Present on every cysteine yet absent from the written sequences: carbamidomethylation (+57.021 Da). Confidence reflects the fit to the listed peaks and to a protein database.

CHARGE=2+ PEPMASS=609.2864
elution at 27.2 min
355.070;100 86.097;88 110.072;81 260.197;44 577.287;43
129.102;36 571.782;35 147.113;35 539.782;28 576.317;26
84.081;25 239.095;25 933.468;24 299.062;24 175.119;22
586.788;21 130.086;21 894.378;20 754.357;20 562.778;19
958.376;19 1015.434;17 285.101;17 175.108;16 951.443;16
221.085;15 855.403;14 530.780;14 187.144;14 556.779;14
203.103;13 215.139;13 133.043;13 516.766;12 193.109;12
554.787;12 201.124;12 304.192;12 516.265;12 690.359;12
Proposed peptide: HM(+15.99)ADMQIDLK (strong)
Cleavages seen: 3 of 9
Organism: Cupriavidus necator
Identified fragments: 84.081: imm(K-NH3), 86.097: imm(L/I), 110.072: imm(H), 129.102: y1-H2O, 130.086: y1-NH3, 147.113: y1, 260.197: y2, 285.101: b2, 577.287: parent-CH4SO 2+, 894.378: b8-CH4SO, 933.468: y8, 958.376: b8

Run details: Taxon: Cupriavidus necator H16. Recorded for this sample: strain: H16 (DSM 428); genome: GCA_000009285.2; material: whole cells; setting: chemostat steady state; medium: minimal medium, ammonium limitation (fructose carbon source); dilution rate: 0.25 per hour. Digestion: trypsin. Spectra from Q Exactive HF, fragmentation method HCD.